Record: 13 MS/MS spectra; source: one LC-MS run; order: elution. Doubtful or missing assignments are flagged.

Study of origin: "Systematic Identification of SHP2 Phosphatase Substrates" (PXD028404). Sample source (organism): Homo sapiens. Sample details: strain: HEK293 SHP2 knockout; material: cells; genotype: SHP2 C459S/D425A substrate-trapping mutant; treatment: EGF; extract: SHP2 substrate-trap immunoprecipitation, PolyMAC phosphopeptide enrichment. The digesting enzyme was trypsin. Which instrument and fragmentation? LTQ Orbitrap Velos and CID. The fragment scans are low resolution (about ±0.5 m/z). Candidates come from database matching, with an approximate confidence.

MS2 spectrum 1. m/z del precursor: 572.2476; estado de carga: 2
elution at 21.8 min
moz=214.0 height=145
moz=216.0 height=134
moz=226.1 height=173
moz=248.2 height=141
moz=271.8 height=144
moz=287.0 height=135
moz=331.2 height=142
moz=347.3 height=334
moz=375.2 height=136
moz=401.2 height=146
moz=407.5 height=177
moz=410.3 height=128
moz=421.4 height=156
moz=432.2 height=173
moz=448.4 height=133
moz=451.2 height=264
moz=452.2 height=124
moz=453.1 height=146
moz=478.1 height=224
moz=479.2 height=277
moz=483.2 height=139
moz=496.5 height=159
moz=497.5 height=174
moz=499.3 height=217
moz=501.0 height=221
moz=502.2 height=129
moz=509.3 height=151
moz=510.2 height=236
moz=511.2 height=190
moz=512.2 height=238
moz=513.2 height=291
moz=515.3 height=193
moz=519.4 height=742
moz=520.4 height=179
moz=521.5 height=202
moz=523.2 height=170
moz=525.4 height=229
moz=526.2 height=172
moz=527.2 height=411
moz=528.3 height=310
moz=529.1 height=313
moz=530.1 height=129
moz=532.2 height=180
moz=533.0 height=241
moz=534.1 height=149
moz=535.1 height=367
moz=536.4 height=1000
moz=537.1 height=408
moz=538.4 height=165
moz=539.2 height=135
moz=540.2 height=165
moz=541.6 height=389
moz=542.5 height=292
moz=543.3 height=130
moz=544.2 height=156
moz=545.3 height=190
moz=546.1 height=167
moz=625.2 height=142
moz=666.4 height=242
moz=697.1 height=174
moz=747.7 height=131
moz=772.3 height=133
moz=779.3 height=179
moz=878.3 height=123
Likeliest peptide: YS(ph)FM(ox)ATVTK - moderate; else Y(ph)SFM(ox)ATVTK - very weak
Localization is not certain.
Fragment matches for the first candidate: y2 at 248.2, y3 at 347.3, y4 at 448.4, y5 at 519.4, y6 at 666.4, y7^2 at 407.5, b2 at 331.2, b3 at 478.1, b4 at 625.2, b4-98 at 527.2, b6-18 at 779.3, b7-18 at 878.3, y5+i at 520.4

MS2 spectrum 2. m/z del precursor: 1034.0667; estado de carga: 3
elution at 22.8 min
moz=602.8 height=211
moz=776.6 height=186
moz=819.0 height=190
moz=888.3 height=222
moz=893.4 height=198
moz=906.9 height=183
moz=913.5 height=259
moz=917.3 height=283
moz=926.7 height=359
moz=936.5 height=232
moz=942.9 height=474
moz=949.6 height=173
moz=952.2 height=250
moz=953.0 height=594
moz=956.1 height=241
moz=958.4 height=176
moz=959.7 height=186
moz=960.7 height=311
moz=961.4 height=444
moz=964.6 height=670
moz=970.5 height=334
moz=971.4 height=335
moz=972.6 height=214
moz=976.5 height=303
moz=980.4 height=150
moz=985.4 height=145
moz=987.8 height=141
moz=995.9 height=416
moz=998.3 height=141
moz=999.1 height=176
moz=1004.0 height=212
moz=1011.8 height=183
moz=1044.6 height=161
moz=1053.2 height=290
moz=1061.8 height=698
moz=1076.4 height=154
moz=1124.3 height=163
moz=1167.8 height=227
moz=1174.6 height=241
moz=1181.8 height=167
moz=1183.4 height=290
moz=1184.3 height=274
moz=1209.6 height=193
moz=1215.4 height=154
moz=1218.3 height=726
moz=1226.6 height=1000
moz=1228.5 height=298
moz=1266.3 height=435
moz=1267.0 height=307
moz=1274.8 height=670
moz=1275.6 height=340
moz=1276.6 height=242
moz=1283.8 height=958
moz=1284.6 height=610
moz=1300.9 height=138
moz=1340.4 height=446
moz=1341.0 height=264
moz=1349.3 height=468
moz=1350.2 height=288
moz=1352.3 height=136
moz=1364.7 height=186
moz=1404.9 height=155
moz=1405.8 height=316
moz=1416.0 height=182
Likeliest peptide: SSTQMNSY(ph)SDSGY(ph)QEAGSFHNSQNVSK - strong
PTMs: phosphorylation on Y8 and phosphorylation on Y13 | Theoretical neutral mass: 3099.1591 Da | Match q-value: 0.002
Fragment matches: y7 at 776.6, y11^2 at 602.8, y15^2 at 888.3, y16^2 at 917.3, y17^2 at 960.7, y19^2 at 1061.8, y20^2 at 1183.4, y21^2 at 1226.6, y22^2 at 1283.8, y23^2 at 1349.3, y8 or b15^2 at 913.5

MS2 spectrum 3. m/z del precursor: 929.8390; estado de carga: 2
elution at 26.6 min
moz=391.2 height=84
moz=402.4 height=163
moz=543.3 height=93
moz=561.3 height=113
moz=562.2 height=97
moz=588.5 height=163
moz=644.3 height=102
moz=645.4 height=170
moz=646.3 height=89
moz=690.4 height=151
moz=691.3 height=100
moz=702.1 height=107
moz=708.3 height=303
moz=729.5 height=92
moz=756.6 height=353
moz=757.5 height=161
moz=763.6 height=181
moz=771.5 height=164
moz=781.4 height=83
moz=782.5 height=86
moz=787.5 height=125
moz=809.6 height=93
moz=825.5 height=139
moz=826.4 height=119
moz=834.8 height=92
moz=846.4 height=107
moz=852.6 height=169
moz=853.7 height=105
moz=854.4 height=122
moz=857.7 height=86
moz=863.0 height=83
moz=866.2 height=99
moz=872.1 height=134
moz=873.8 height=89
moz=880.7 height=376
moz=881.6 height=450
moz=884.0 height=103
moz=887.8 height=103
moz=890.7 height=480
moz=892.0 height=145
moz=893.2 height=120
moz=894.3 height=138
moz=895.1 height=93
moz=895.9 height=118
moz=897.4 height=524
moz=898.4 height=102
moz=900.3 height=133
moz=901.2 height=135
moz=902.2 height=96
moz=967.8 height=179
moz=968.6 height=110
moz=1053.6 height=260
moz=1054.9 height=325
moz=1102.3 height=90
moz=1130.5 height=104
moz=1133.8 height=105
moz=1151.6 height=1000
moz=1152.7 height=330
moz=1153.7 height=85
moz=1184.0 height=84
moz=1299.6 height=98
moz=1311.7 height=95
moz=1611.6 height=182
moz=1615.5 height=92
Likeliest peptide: SDDY(ph)M(ox)PMS(ph)PASVSAPK - strong; else S(ph)DDYM(ox)PMS(ph)PASVSAPK - very weak
Localization is not certain.
PTMs: phosphorylation on Y4, oxidation on M5 and phosphorylation on S8 | Theoretical neutral mass: 1857.6603 Da
Fragment matches for the first candidate: y4 at 402.4, y6 at 588.5, y8 at 756.6, y11 at 1151.6, y13^2 at 771.5, b4 at 561.3, b5 at 708.3, b14 at 1615.5, y9-98 at 825.5, y11-98 at 1053.6, b4-18 at 543.3, parent-98^2 at 880.7, y8+i at 757.5, y11+i at 1152.7

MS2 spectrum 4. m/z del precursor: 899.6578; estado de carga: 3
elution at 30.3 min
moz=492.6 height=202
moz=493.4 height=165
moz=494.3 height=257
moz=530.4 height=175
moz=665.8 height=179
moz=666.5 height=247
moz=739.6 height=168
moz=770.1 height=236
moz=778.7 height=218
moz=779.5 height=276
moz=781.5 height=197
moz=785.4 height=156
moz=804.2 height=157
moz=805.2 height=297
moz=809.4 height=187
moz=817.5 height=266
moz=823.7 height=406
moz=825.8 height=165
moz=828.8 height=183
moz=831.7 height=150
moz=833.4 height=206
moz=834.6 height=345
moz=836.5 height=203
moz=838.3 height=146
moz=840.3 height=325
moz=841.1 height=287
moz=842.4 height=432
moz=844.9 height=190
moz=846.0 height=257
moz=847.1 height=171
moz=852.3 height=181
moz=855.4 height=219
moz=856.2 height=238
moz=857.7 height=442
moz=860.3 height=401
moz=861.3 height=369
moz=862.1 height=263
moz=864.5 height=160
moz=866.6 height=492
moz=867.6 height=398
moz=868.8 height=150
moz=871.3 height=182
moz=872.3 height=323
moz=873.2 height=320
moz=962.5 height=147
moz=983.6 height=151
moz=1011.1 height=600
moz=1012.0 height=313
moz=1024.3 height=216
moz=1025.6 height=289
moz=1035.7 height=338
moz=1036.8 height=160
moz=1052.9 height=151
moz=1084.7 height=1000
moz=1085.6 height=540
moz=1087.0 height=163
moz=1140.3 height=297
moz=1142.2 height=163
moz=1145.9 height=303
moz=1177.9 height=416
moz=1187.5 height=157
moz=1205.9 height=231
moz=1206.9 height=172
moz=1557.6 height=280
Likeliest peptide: DGGGGGEFY[+79.9663]GY[+79.9663]M[+15.9949]TMDRPLSHC[+58.0055]GR - moderate; else DGGGGGEFY[+79.9663]GYM[+15.9949]TMDRPLS[+79.9663]HC[+58.0055]GR - very weak
Localization is not certain.
Fragment matches for the first candidate: y8 at 983.6, y11^2 at 665.8, y12^2 at 739.6, y15^2 at 1011.1, y18^2 at 1177.9, y18^3 at 785.4, y19^2 at 1205.9, y20^3 at 823.7, y21^3 at 842.4, b15^2 at 857.7, y7-18 at 809.4, y4 or b7 at 530.4, y16^2 or b19^2 at 1084.7

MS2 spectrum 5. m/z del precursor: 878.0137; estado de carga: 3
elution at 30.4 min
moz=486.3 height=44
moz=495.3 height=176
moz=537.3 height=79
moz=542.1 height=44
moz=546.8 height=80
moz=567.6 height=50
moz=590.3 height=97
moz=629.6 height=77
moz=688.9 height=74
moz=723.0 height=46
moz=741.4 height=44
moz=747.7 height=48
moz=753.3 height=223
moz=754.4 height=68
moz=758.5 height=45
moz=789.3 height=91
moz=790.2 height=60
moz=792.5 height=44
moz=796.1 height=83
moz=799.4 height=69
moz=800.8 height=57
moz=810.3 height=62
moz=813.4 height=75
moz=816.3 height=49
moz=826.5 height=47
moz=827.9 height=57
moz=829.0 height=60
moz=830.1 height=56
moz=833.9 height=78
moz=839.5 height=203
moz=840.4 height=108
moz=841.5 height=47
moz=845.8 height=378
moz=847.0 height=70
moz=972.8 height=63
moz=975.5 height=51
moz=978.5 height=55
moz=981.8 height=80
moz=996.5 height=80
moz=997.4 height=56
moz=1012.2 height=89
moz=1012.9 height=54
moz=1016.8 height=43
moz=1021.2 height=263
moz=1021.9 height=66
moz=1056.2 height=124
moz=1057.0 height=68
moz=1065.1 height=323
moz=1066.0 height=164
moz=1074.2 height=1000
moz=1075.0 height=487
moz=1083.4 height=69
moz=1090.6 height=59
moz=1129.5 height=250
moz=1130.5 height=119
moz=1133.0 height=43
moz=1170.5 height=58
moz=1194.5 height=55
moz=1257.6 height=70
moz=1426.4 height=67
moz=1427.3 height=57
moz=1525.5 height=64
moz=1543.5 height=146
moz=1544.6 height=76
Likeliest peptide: DLEQPTYRY(ph)ESSSY(ph)TDQFSR - weak; else DLEQPTY(ph)RYESSSY(ph)TDQFSR - weak
Localization is not certain.
Fragment matches for the first candidate: y4 at 537.3, y6 at 753.3, y7 at 996.5, y8 at 1083.4, y9 at 1170.5, y10 at 1257.6, y16^2 at 1074.2, b4 at 486.3, y16-18^2 at 1065.1, y18-18^3 at 796.1, y6+i at 754.4, y7+i at 997.4

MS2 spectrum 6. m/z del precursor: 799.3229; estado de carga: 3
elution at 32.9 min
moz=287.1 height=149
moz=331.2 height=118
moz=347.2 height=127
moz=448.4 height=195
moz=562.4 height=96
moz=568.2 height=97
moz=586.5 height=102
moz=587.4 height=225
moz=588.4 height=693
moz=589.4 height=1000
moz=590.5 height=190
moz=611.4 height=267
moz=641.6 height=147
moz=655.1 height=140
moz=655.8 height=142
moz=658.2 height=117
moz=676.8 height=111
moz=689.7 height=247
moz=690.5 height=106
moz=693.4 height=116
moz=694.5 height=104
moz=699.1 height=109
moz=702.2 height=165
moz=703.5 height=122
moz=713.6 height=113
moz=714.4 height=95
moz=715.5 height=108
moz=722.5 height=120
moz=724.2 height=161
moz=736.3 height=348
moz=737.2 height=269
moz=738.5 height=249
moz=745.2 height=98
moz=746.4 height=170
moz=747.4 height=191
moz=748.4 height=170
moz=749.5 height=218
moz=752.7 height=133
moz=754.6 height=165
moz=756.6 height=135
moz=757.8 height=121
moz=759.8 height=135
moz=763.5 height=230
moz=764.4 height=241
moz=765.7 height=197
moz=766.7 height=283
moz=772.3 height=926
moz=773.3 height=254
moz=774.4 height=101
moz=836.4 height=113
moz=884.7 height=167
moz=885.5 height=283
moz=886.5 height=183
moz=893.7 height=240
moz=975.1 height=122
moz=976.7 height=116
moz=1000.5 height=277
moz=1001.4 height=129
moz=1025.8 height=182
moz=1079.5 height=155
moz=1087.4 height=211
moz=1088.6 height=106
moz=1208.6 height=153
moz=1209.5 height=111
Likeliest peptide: TPQASTYSY[+79.9663]ETSDLC[+58.0055]YTAEK - moderate; else TPQASTY[+79.9663]SYETSDLC[+58.0055]YTAEK - very weak; else TPQASTYS[+79.9663]YETSDLC[+58.0055]YTAEK - very weak
Localization is not certain.
Fragment matches for the first candidate: y3 at 347.2, y4 at 448.4, y5 at 611.4, y6 at 772.3, y7 at 885.5, y8 at 1000.5, y9 at 1087.4, b7 at 749.5, b8 at 836.4, b9 at 1079.5, b10 at 1208.6, b12^2 at 699.1, b13^2 at 756.6, b15^2 at 893.7, b16^2 at 975.1, b17^2 at 1025.8, y6+i at 773.3, y7+i at 886.5, y8+i at 1001.4, y9+i at 1088.6, b10+i at 1209.5

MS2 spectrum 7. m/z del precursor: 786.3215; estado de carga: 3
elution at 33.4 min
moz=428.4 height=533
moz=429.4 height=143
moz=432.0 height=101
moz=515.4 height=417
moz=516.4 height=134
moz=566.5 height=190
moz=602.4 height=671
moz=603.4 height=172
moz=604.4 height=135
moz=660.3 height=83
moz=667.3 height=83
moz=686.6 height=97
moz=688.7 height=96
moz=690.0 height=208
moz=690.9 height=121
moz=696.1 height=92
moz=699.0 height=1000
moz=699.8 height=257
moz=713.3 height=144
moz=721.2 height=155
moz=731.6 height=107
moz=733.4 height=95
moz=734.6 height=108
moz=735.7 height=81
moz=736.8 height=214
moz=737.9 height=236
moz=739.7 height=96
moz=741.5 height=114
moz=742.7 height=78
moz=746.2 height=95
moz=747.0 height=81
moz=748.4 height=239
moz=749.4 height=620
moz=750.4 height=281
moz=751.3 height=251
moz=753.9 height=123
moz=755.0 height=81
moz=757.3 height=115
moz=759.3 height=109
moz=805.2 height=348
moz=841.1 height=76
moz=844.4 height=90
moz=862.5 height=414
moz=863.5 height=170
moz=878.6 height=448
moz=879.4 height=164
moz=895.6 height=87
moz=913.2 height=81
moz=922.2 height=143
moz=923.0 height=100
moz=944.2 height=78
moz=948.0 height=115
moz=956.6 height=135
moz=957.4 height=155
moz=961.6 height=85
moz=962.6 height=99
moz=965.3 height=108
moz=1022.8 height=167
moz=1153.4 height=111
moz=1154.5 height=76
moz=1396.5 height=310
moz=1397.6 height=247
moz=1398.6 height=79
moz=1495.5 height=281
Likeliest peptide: APY[+79.9663]TC[+58.0055]GGDSDQYVLM[+15.9949]SSPVGR - weak; else APYTC[+58.0055]GGDSDQY[+79.9663]VLM[+15.9949]SSPVGR - very weak; else APYT[+79.9663]C[+58.0055]GGDSDQYVLM[+15.9949]SSPVGR - very weak; else APYTC[+58.0055]GGDS[+79.9663]DQYVLM[+15.9949]SSPVGR - very weak
Localization is not certain.
Fragment matches for the first candidate: y4 at 428.4, y5 at 515.4, y6 at 602.4, y7 at 749.4, y8 at 862.5, y8^2 at 432.0, y9 at 961.6, b12 at 1396.5, b12^2 at 699.0, b13 at 1495.5, b13^2 at 748.4, b14^2 at 805.2, b15^2 at 878.6, b16^2 at 922.2, b6-18 at 713.3, b12-18^2 at 690.0, b17-18^2 at 956.6, y4+i at 429.4, y5+i at 516.4, y6+i at 603.4, y7+i at 750.4, y8+i at 863.5, b12+i at 1397.6

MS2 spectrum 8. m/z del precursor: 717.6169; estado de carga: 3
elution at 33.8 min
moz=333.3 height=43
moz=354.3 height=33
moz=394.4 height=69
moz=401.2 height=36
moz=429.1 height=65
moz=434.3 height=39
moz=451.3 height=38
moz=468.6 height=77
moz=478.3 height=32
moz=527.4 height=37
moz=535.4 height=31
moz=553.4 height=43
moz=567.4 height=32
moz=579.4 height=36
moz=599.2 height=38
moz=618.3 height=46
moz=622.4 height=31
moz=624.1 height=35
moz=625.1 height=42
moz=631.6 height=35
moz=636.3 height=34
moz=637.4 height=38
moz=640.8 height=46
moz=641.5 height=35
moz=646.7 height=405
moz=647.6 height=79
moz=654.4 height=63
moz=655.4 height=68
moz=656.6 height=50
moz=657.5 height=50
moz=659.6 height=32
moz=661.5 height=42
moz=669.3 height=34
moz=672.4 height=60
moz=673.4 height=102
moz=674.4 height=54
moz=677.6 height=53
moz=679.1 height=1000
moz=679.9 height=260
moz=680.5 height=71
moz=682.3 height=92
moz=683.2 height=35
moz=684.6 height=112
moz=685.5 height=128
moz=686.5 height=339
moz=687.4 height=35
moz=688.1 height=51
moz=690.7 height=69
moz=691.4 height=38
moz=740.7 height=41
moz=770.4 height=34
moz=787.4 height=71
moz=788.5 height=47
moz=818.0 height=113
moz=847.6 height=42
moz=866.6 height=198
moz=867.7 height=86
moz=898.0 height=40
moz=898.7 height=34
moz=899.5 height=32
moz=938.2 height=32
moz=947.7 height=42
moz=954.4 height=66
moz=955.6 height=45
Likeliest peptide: EEC[+58.0055]PRPM[+15.9949]S[+79.9663]IS[+79.9663]PPDFSPK - moderate; else EEC[+58.0055]PRPM[+15.9949]SIS[+79.9663]PPDFS[+79.9663]PK - very weak; else EEC[+58.0055]PRPM[+15.9949]S[+79.9663]ISPPDFS[+79.9663]PK - very weak
Localization is not certain.
Fragment matches for the first candidate: y4 at 478.3, y7 at 787.4, y13^2 at 818.0, y14^2 at 866.6, b5 or y6-17 at 673.4, b11-98^2 or y11-18^2 at 682.3

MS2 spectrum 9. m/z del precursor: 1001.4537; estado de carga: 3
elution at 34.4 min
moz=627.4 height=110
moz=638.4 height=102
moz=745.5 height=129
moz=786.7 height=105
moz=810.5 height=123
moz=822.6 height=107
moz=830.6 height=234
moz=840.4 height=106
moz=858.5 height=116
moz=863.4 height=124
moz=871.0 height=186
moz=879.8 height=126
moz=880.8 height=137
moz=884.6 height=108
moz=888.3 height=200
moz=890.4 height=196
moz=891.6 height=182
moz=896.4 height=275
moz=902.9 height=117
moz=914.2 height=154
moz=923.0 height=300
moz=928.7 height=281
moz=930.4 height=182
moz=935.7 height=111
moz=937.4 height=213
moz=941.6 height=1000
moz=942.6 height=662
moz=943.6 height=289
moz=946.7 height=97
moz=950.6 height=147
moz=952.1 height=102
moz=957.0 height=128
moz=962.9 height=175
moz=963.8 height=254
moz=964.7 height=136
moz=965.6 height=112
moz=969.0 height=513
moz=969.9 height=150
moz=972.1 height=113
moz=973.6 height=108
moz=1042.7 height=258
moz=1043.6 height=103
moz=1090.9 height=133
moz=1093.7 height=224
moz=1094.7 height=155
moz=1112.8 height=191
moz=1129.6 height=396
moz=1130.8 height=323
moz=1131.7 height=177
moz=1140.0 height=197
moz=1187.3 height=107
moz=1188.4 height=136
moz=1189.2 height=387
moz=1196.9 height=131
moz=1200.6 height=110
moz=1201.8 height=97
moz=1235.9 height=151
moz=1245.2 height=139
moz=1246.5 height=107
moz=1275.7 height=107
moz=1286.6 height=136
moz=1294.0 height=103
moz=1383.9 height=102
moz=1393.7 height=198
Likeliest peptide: M(ox)APTPIPTRS(ph)PSDS(ph)STASTPVAEQIER - very weak; else M(ox)APTPIPTRS(ph)PSDSS(ph)TASTPVAEQIER - very weak; else M(ox)APTPIPTRSPS(ph)DS(ph)STASTPVAEQIER - very weak; else M(ox)APTPIPTRSPS(ph)DSS(ph)TASTPVAEQIER - very weak
Localization is not certain.
Fragment matches for the first candidate: y6 at 745.5, y8 at 941.6, y9 at 1042.7, y10 at 1129.6, y11 at 1200.6, b6 at 627.4, b17^2 at 937.4, y16-98^2 or y22^3 at 830.6, b24^2 or y23^2 at 1294.0, parent-98^3 at 969.0, y8+i at 942.6, y9+i at 1043.6, y10+i at 1130.8, y11+i at 1201.8

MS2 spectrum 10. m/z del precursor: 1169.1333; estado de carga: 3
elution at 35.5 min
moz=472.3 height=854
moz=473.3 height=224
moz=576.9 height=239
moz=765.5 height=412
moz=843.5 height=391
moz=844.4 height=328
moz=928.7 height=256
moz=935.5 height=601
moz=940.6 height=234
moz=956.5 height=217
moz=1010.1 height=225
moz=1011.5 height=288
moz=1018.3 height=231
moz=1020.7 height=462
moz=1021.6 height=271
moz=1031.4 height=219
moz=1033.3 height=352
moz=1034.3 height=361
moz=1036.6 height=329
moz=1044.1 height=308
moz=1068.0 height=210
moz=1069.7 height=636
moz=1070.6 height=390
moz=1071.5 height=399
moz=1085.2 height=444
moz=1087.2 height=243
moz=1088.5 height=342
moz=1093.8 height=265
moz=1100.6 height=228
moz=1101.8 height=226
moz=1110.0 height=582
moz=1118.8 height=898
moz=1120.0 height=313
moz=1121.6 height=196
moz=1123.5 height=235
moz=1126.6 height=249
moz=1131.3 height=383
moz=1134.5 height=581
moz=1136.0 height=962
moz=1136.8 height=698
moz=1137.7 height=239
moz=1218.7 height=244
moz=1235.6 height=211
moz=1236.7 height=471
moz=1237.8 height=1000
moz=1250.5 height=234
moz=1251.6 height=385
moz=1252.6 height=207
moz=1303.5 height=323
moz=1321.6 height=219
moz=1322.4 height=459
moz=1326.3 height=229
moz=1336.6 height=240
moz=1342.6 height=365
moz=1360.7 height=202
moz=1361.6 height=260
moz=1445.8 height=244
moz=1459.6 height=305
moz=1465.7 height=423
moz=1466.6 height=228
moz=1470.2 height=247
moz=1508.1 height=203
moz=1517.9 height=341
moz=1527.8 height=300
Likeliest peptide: GPAES[+79.9663]PDEGITTTEGEGEC[+58.0055]EQT[+79.9663]PEELEPVEK - strong
Fragment matches: y4 at 472.3, y7 at 843.5, y9 at 1069.7, y10 at 1250.5, y19^2 at 1136.0, y23^2 at 1322.4, b10 at 1033.3, b11 at 1134.5, b12 at 1235.6, b13 at 1336.6, b14 at 1465.7, b27^2 at 1517.9, y10-98^2 at 576.9, y11-18 at 1360.7, y11-17 at 1361.6, y19-98^2 at 1087.2, b10-98 at 935.5, b23-98^2 at 1218.7, b11-98 or y18-98^2 at 1036.6, y4+i at 473.3, y9+i at 1070.6, b14+i at 1466.6

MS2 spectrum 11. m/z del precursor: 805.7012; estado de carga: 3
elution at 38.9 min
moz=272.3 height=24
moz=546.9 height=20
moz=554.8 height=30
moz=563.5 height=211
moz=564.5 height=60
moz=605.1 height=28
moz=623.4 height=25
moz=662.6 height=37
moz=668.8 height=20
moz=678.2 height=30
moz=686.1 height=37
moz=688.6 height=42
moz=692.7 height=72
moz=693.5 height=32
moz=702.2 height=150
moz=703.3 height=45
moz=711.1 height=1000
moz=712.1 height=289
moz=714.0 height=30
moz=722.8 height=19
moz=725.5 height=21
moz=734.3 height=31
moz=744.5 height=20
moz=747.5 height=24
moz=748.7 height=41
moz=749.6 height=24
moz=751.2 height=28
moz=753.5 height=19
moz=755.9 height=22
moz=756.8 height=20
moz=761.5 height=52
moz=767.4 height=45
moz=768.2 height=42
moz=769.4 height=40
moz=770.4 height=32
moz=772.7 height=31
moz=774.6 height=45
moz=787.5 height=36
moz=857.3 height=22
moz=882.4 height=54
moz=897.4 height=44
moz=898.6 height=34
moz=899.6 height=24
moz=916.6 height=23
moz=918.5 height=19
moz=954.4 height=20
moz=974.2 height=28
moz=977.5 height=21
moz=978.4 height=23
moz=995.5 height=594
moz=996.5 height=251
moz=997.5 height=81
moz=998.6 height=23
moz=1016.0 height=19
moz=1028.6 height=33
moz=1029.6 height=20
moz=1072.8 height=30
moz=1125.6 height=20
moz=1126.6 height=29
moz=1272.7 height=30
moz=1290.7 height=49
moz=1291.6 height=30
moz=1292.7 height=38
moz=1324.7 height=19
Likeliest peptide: HVSISY(ph)DIPPTPGNTY(ph)QIPR - weak; else HVSIS(ph)YDIPPTPGNTY(ph)QIPR - very weak; else HVSISY(ph)DIPPTPGNT(ph)YQIPR - very weak; else HVS(ph)ISYDIPPTPGNTY(ph)QIPR - very weak
Localization is not certain.
Fragment matches for the first candidate: y2 at 272.3, y8 at 1028.6, y9 at 1125.6, y9^2 at 563.5, y11^2 at 662.6, y12^2 at 711.1, b7 at 882.4, b8 at 995.5, b11 at 1290.7, b8-18 at 977.5, y12-18^2 or y12-17^2 at 702.2, b8+i at 996.5, y8+i at 1029.6, b11+i at 1291.6

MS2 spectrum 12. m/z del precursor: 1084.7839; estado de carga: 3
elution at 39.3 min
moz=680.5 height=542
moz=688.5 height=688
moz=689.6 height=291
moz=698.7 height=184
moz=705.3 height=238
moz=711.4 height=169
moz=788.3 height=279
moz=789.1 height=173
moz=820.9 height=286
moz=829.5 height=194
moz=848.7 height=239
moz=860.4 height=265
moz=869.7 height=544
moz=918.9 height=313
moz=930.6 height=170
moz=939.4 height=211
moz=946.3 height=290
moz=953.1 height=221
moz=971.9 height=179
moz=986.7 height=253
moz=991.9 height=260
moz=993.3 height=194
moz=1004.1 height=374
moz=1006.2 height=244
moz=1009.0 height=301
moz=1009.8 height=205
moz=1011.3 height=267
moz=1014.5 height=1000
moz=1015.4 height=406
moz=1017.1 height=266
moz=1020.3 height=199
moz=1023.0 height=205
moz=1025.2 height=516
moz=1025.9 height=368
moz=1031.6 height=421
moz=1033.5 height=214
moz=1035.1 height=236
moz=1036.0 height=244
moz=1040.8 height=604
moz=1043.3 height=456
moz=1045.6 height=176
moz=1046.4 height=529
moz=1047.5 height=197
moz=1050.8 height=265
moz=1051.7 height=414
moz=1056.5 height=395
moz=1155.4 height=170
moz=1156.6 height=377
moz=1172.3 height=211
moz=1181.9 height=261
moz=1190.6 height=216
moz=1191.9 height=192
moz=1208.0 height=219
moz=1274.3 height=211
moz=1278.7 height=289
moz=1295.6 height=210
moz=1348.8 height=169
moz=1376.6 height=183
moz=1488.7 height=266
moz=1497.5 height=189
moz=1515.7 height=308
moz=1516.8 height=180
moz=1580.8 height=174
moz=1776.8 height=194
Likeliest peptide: VS(ph)PSSTEADGELYVFNTPSGTSS(ph)VETQM(ox)R - weak; else VSPSS(ph)TEADGELYVFNTPSGTSS(ph)VETQM(ox)R - very weak; else VSPS(ph)STEADGELYVFNTPSGTSS(ph)VETQM(ox)R - very weak; else VS(ph)PSSTEADGELYVFNTPSGTS(ph)SVETQM(ox)R - very weak
Localization is not certain.
Fragment matches for the first candidate: y5 at 680.5, y7 at 946.3, y8 at 1033.5, y11 at 1278.7, y12^2 at 688.5, y15^2 at 869.7, y16^2 at 918.9, y21^2 at 1208.0, b14 at 1515.7, b16 at 1776.8, b19^2 at 1031.6, b17-18^2 at 930.6, b17^2 or b18-98^2 at 939.4, b20-98^2 or b10 at 1011.3, b14+i at 1516.8

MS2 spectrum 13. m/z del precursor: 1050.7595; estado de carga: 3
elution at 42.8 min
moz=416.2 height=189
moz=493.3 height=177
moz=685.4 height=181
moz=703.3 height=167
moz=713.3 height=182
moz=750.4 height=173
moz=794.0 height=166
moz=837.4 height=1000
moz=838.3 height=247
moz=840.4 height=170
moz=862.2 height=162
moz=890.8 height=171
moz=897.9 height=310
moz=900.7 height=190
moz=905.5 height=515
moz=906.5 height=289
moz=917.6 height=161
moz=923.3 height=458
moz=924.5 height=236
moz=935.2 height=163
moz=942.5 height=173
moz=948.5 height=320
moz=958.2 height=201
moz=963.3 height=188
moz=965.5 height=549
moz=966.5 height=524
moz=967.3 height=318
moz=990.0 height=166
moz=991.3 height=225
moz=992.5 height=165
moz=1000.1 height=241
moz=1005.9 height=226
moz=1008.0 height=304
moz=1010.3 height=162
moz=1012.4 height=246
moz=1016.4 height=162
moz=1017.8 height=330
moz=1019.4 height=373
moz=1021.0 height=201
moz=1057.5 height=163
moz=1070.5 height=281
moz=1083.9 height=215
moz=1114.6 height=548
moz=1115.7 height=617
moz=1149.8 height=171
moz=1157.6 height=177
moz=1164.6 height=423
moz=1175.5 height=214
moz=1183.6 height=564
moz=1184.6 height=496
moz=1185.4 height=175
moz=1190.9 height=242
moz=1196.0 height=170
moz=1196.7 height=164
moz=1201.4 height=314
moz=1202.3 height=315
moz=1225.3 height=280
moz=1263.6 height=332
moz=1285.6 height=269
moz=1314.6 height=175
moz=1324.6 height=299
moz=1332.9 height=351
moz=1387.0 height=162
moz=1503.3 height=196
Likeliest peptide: EGTQASEGYFSQS[+79.9663]QEEEFAQSEELC[+58.0055]AK - moderate; else EGTQASEGYFS[+79.9663]QSQEEEFAQSEELC[+58.0055]AK - very weak
Localization is not certain.
Fragment matches for the first candidate: y6 at 750.4, y7 at 837.4, y8 at 965.5, y10 at 1183.6, y18^2 at 1114.6, y19^2 at 1196.0, y22^2 at 1332.9, b4 at 416.2, b7 at 703.3, b9 at 923.3, b10 at 1070.5, b12 at 1285.6, b21^2 at 1201.4, b24^2 at 1387.0, y9-17 at 1019.4, y20-98^2 at 1175.5, y16-98^2 or y8-17 at 948.5, b20^2 or b11 at 1157.6, parent-98^3 at 1017.8, y7+i at 838.3, b9+i at 924.5, y10+i at 1184.6